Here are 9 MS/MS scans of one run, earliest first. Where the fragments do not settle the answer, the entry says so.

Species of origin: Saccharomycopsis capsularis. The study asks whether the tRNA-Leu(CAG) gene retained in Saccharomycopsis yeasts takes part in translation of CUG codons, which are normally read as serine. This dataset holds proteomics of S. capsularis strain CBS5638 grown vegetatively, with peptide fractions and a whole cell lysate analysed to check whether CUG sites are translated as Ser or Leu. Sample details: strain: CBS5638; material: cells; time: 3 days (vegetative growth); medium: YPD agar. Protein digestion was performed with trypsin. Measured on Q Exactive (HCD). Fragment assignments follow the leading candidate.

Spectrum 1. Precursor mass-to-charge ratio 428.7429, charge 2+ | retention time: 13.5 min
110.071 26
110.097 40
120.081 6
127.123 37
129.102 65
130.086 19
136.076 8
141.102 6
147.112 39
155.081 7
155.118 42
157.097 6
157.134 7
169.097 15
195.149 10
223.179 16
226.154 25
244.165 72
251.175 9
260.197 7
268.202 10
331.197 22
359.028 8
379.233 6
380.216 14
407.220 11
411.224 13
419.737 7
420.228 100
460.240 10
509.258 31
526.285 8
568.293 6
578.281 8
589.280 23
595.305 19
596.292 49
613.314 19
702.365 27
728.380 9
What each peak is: 147.112 y1 | 244.165 y2 | 331.197 y3 | 460.240 y4 | 589.280 y5 | 702.365 y6 | 155.118 b1 | 268.202 b2 | 526.285 b4 | 613.314 b5 | 129.102 y1-H2O | 130.086 y1-NH3 | 226.154 y2-H2O | 251.175 b2-NH3 | 379.233 b3-H2O | 380.216 b3-NH3 | 509.258 b4-NH3 | 595.305 b5-H2O | 596.292 b5-NH3 | 127.123 a1 | 419.737 parent-H2O 2+ | 420.228 parent-NH3 2+
Putative peptide: [Delta:H(2)C(2)]-KLEESPK, probability 0.90
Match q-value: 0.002
Precursor neutral mass: 855.471 Da
Residues whose order the peaks leave open: none

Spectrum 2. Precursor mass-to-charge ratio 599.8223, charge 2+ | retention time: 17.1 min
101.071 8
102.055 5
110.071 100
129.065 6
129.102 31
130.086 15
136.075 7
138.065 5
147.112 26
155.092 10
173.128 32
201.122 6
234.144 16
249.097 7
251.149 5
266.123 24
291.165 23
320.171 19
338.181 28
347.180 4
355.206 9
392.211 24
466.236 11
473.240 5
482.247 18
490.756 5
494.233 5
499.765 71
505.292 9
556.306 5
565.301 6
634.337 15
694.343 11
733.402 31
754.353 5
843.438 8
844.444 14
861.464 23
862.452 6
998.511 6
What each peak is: 147.112 y1 | 234.144 y2 | 505.292 y4 | 634.337 y5 | 861.464 y7 | 251.149 b2 | 338.181 b3 | 565.301 b5 | 694.343 b6 | 129.102 y1-H2O | 130.086 y1-NH3 | 844.444 y7-NH3 | 466.236 y8-NH3 2+ | 320.171 b3-H2O | 173.128 internal IS-CO | 201.122 internal IS | 102.055 imm(E) | 110.071 imm(H)
Putative peptide: HISNLEKE[Methyl]SK, probability 0.65; else HISNLEK[Methyl]ESK, probability 0.25
Precursor neutral mass: 1197.630 Da

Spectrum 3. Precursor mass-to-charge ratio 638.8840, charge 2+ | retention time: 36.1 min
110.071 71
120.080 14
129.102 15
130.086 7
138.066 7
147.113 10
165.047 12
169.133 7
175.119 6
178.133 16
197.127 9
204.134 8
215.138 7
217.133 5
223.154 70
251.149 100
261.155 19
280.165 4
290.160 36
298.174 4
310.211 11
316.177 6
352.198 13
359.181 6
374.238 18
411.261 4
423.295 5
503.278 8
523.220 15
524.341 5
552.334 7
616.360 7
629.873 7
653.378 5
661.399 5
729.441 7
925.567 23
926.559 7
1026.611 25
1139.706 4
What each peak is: none
Putative peptide: unidentified
Precursor neutral mass: 1275.753 Da

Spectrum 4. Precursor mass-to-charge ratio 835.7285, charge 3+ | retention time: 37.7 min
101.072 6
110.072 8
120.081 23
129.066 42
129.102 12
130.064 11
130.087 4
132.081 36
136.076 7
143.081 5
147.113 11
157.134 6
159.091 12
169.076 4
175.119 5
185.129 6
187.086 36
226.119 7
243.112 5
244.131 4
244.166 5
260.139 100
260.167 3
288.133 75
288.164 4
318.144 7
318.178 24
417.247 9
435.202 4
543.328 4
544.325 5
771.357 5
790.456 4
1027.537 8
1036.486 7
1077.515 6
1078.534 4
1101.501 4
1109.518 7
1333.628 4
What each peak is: 147.113 y1 | 318.178 y3 | 417.247 y4 | 790.456 y7 | 1333.628 y12 | 771.357 y14 2+ | 1109.518 y20 2+ | 288.133 b2 | 435.202 b3 | 1101.501 b9 | 129.102 y1-H2O | 130.087 y1-NH3 | 244.131 y2-NH3 | 260.139 a2 | 101.072 imm(Q) | 110.072 imm(H) | 120.081 imm(F) | 159.091 imm(W)
Putative peptide: TWFSTVNQHANDDAQLM[Oxidation]LVGNK, probability 0.90
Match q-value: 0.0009
Precursor neutral mass: 2504.164 Da
Residues whose order the peaks leave open: T1-W2, S4-Q8, N11-Q15, L16-L18, G20-N21

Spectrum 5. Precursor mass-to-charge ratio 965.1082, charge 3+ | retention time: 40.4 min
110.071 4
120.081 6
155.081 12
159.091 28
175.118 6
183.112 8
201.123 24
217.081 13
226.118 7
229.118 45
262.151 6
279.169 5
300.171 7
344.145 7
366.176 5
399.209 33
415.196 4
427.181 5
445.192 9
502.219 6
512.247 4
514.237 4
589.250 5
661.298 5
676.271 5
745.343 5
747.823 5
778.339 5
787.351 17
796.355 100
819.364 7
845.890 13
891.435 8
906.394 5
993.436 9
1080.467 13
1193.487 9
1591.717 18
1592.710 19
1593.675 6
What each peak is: none
Putative peptide: not identified
Precursor neutral mass: 2892.303 Da

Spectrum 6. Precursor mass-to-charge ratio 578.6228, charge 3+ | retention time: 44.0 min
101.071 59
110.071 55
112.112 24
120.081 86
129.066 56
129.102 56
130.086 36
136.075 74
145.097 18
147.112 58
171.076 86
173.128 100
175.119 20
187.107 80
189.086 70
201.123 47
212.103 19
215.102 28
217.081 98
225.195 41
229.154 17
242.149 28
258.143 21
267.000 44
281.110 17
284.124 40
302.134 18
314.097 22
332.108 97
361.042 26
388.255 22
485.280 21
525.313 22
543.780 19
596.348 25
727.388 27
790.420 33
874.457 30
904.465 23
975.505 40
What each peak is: 147.112 y1 | 388.255 y3 | 525.313 y4 | 596.348 y5 | 727.388 y6 | 874.457 y7 | 975.505 y8 | 217.081 b2 | 332.108 b3 | 129.102 y1-H2O | 130.086 y1-NH3 | 258.143 y2-NH3 | 314.097 b3-H2O | 189.086 a2 | 173.128 internal SL-CO | 187.107 internal VS | 201.123 internal SL | 215.102 internal DV | 242.149 internal LQ | 284.124 internal DVS-H2O | 302.134 internal DVS | 101.071 imm(Q) | 110.071 imm(H) | 120.081 imm(F)
Putative peptide: TDDVSLQTFMAHLQK, probability 0.99
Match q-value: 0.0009
Precursor neutral mass: 1732.847 Da
Peptide ends: one end was not made by the enzyme
Residues whose order the peaks leave open: T1-D2, V4-Q7, L13-Q14

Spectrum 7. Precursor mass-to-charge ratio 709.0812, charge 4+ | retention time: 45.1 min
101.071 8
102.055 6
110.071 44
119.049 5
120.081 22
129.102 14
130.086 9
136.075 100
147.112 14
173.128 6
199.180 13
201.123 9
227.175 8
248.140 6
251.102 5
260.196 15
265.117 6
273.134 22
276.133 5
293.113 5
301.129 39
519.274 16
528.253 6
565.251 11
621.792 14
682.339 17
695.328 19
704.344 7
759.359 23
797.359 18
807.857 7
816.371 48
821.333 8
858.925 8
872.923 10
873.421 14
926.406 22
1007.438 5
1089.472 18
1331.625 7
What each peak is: 147.112 y1 | 260.196 y2 | 519.274 y5 | 682.339 y6 | 797.359 y7 | 926.406 y8 | 1089.472 y9 | 301.129 b2 | 528.253 b5 | 565.251 b10 2+ | 621.792 b11 2+ | 695.328 b12 2+ | 759.359 b13 2+ | 816.371 b14 2+ | 872.923 b15 2+ | 129.102 y1-H2O | 130.086 y1-NH3 | 807.857 b14-NH3 2+ | 273.134 a2 | 173.128 internal LS-CO | 201.123 internal LS | 248.140 internal FQ-CO | 265.117 internal YE-CO | 276.133 internal FQ | 293.113 internal YE | 101.071 imm(Q) | 102.055 imm(E) | 110.071 imm(H) | 120.081 imm(F) | 136.075 imm(Y) | 873.421 b15 2+ 13C
Putative peptide: HYGGLSDQDRIFQNLYEN[Deamidated]YGSDLK, probability 0.90
Precursor neutral mass: 2832.296 Da
Residues whose order the peaks leave open: H1-Y2, G3-L5, S6-R10, G20-D22

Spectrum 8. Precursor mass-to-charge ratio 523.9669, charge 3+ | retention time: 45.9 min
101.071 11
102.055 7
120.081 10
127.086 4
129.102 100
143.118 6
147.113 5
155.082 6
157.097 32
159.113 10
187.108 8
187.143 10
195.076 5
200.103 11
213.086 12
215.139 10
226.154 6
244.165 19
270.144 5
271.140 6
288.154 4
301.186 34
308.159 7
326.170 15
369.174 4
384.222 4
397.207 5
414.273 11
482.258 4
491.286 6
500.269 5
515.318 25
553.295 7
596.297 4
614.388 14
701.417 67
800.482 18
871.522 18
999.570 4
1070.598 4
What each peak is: none
Putative peptide: not identified
Precursor neutral mass: 1568.879 Da

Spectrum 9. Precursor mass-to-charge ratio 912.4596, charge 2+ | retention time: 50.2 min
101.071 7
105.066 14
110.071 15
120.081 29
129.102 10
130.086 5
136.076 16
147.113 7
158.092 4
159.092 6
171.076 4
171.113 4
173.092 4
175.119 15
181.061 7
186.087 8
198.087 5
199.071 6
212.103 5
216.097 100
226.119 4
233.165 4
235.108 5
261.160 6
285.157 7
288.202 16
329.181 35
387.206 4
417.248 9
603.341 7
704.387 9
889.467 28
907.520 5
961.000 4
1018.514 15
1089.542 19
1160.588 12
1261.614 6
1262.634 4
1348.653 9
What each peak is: 603.341 y6 | 704.387 y7 | 889.467 y9 | 1160.588 y12 | 1261.614 y13 | 1348.653 y14 | 329.181 b3 | 212.103 b2-H2O | 101.071 imm(Q) | 120.081 imm(F)
Putative peptide: TQVFSTGVDGQTAVDISV, probability 0.85
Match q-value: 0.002
Precursor neutral mass: 1822.905 Da
Peptide ends: one end was not made by the enzyme
Residues whose order the peaks leave open: T1-V3, G7-D9, G10-Q11, A13-V18